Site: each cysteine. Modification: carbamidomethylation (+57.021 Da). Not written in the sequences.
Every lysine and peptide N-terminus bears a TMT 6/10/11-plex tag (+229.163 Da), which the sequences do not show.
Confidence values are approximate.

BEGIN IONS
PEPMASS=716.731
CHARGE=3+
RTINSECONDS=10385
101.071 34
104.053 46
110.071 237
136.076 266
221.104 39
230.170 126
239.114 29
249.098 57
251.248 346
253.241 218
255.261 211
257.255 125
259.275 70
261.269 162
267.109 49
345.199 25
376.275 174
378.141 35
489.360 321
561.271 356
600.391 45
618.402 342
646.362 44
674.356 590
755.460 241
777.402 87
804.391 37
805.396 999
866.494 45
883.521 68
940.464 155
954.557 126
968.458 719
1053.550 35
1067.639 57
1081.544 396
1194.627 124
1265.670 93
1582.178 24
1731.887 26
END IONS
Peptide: DTDLMYLLAQHELK
Chance of being right: 99%
Mods: only the fixed ones
Backbone bonds with an ion: 12 of 13
Taxon: Mytilus galloprovincialis
Precursor neutral mass: 2147.171 Da
Order taken from the database: T2-D3
Peaks accounted for: 376.275 y1+; 489.360 y2+; 618.402 y3+; 755.460 y4+; 883.521 y5+; 954.557 y6+; 1067.639 y7+; 345.199 b1+; 561.271 b3+; 674.356 b4+; 805.396 b5+; 968.458 b6+; 1081.544 b7+; 1194.627 b8+; 1265.670 b9+; 600.391 y3-H2O+; 866.494 y5-NH3+; 646.362 a4+; 777.402 a5+; 940.464 a6+; 1053.550 a7+; 239.114 internal HE-CO; 249.098 internal HE-H2O; 267.109 internal HE; 101.071 immonium Q; 104.053 immonium M; 110.071 immonium H; 136.076 immonium Y; 230.170 tag ion

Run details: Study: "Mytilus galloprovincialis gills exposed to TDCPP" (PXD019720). The origin of the sample is Mytilus galloprovincialis. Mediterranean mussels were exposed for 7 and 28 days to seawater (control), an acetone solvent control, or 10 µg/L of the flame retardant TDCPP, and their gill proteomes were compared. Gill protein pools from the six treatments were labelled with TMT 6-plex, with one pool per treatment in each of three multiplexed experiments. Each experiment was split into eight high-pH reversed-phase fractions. The sample: run type: fraction series; material: gills; mixed conditions: control, solvent control (acetone) and TDCPP 10 µg/L at 7 and 28 days; extract: high pH reversed-phase peptide fraction; fraction: fraction 5. Peptides were generated by digestion with trypsin. What were the spectra measured on? LTQ Orbitrap Elite.